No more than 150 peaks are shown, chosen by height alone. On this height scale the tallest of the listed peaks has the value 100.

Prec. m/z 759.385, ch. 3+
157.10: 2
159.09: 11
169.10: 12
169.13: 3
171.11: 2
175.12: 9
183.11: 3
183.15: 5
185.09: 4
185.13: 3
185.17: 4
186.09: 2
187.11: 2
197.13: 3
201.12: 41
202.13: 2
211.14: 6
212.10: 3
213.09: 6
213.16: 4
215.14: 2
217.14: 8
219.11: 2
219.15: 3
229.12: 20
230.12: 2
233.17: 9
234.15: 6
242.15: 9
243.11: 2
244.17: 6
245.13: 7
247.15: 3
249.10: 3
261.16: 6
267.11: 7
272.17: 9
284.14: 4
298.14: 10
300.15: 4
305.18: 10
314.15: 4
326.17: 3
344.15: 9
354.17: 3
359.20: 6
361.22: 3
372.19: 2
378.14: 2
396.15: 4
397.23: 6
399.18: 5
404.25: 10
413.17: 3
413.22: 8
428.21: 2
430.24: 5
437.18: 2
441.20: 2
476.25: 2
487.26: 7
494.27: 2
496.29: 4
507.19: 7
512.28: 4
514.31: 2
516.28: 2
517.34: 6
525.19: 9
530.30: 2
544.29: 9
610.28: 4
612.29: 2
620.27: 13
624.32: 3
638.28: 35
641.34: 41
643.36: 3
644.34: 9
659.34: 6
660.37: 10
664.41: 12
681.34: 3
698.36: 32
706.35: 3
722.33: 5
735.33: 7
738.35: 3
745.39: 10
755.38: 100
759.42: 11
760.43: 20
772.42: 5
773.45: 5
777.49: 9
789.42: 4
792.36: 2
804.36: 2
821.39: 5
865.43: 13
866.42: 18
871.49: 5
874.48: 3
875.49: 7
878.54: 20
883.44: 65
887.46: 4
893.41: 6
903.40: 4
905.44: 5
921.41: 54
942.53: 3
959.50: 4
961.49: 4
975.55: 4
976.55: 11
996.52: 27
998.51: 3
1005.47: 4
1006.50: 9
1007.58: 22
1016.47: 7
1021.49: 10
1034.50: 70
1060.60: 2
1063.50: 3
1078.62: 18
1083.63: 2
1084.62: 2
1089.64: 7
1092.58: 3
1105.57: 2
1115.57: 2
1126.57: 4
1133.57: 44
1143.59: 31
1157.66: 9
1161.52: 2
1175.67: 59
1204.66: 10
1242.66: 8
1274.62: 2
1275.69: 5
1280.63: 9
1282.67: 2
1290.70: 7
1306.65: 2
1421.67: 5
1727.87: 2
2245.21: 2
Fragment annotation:
175.12 → y1 +R
272.17 → y2 +P
359.20 → y3 +S
430.24 → y4 +A
487.26 → y5 +G
544.29 → y6 +G
641.34 → y7 +P
698.36 → y8 +G
755.38 → y9 +G
883.44 → y10 +Q
996.52 → y11 +L
1143.59 → y12 +F
1242.66 → y13 +V
267.11 → b2 +EH
396.15 → b3 +E
525.19 → b4 +E
638.28 → b5 +L
735.33 → b6 +P
921.41 → b7 +W
1034.50 → b8 +L
1133.57 → b9 +V
1280.63 → b10 +F
681.34 → y8-NH3
738.35 → y9-NH3
865.43 → y10-H2O
866.42 → y10-NH3
1126.57 → y12-NH3
249.10 → b2-H2O
378.14 → b3-H2O
507.19 → b4-H2O
620.27 → b5-H2O
903.40 → b7-H2O
610.28 → a5
1006.50 → a8
1105.57 → a9
157.10 → int SP-CO
183.15 → int LP-CO
185.09 → int SP
185.17 → int LV-CO
186.09 → int QG
211.14 → int LP
212.10 → int GGP
213.16 → int LV
219.15 → int VF-CO
233.17 → int FL-CO
242.15 → int LQ
243.11 → int QGG
247.15 → int VF
261.16 → int FL
284.14 → int PW
397.23 → int LPW
496.29 → int PWLV
159.09 → imm(W)
Call: EHEELPWLVFLQGGPGGASPR
How sure: 99%
PTMs: none
Formula: C104H154N28O30
Bond coverage: 19 of 20
Source protein: Proline iminopeptidase (pip, A0ABY3Z9L5)
Position in protein: 43-63
Neutral mass: 2275.133 Da
Residues the ladder does not order: E1-H2

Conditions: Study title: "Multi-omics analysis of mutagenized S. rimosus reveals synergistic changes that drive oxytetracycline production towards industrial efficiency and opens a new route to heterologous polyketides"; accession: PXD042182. Sample species: Streptomyces rimosus subsp. rimosus. Sample details: material: cells. Proteolysis was carried out with trypsin. MS/MS acquired on Q Exactive HF. Fragments with a clear isotope pattern were recalculated as singly charged ions.